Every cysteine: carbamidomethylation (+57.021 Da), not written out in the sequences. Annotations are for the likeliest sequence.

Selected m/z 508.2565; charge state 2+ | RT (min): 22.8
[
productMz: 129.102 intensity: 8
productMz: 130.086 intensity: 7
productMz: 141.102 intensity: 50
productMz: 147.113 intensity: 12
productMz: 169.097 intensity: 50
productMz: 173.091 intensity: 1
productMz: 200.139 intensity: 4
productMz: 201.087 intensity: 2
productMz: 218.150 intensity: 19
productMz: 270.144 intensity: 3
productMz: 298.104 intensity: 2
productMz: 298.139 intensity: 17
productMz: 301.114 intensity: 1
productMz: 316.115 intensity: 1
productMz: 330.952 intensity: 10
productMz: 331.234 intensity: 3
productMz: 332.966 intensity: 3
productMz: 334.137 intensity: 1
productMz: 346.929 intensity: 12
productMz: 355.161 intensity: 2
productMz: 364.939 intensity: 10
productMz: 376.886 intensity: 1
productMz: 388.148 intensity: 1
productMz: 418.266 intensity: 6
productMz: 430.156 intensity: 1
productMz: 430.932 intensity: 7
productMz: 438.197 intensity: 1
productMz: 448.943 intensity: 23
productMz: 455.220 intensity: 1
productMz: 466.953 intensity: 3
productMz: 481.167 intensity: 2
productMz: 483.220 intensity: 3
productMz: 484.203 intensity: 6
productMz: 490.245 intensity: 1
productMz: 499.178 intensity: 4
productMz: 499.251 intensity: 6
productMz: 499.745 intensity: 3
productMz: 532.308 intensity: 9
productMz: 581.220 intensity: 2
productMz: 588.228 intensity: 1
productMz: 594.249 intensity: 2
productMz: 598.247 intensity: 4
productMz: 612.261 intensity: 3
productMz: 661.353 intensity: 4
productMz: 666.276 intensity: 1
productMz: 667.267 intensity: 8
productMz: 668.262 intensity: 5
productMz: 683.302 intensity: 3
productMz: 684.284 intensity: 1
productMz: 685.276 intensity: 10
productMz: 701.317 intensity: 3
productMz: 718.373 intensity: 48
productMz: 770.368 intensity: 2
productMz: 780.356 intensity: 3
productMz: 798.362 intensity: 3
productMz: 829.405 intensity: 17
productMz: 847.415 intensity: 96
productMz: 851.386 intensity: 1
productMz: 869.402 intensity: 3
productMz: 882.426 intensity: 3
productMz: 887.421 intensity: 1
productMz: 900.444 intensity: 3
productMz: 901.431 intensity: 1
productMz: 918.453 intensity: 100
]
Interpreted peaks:
147.113 → y1
218.150 → y2
331.234 → y3
418.266 → y4
532.308 → y5
661.353 → y6
718.373 → y7
847.415 → y8
918.453 → y9
169.097 → b2
298.139 → b3
355.161 → b4
484.203 → b5
598.247 → b6
685.276 → b7
798.362 → b8
869.402 → b9
129.102 → y1-H2O
130.086 → y1-NH3
200.139 → y2-H2O
829.405 → y8-H2O
900.444 → y9-H2O
901.431 → y9-NH3
581.220 → b6-NH3
667.267 → b7-H2O
780.356 → b8-H2O
851.386 → b9-H2O
141.102 → a2
270.144 → a3
770.368 → a8
499.251 → p-H2O^2+
499.745 → p-NH3^2+
173.091 → internal-AE-CO
201.087 → internal-AE
298.104 → internal-EGE-H2O
301.114 → internal-GEN
316.115 → internal-EGE
388.148 → internal-GENS
430.156 → internal-EGEN
Best hit: PAEGENSIAK 99%
Modified residues: none
Observed mass: 1014.498 Da

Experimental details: Organism of origin: Homo sapiens. MS2 fragmentation method: HCD.